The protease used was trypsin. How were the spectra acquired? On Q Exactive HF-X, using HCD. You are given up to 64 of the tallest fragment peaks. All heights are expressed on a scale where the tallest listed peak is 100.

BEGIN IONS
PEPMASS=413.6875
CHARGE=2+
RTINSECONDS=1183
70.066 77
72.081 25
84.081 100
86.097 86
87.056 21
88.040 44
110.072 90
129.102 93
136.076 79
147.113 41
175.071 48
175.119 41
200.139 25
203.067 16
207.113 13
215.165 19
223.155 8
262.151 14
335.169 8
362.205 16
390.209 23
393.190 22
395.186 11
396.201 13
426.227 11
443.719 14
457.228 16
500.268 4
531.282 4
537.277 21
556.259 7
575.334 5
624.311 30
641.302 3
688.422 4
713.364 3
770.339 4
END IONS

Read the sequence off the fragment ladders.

The precursor ion at m/z 413.6875 carries charge 2+, so its neutral mass is 825.360 Da.

y-ion series, C-terminus onward, starting at 19.018 (water plus a proton):
y1 175.119: +156.101 = R
y2 262.151: +87.032 = S
y3 390.209: +128.058 = Q
y4 537.277: +147.068 = F
y5 624.311: +87.034 = S
End of the y ladder to MH+: 202.06 = perhaps D + S (order unknown)

The steps fix [202.06]SFQSR, where a mass stands for residues that they leave open.

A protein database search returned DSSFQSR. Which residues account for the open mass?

The gap of 202.06 is DS, calculated 202.059.
Its calculated mass is 825.362 Da, and the precursor gives 825.360.

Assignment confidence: confident, 99%
Assignments: 175.071 (a2); 88.040 (a1); 175.119 (y1); 624.311 (y5); 390.209 (y3); 537.277 (y4); 203.067 (b2); 262.151 (y2)